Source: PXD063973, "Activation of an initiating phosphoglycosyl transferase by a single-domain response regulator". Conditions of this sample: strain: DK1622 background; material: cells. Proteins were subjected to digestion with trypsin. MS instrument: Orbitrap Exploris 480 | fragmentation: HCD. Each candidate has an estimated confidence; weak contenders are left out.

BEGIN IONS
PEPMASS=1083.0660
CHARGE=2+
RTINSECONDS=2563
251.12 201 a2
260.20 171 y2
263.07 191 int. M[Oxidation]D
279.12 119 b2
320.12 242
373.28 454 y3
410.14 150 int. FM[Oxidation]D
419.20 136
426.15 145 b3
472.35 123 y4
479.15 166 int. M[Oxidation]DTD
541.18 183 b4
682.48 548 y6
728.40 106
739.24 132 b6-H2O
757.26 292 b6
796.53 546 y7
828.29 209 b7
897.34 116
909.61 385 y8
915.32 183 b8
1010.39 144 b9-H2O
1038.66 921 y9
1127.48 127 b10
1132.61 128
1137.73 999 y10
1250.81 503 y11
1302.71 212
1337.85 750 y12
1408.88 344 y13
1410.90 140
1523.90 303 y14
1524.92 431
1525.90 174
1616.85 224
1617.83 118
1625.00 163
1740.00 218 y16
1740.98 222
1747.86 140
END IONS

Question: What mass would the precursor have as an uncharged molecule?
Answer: The calculation (m/z − 1.00728) × 2 returns 2164.117 Da.

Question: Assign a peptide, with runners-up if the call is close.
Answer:
- MFM[Oxidation]DTDASLVEINPLVILK: high

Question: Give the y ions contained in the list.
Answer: y2, y3, y4, y6, y7, y8, y9, y10, y11, y12, y13, y14 and y16.

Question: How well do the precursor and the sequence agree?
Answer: A theoretical m/z of 1083.0653 puts the error at +0.7 ppm.

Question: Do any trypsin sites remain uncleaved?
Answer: It has none.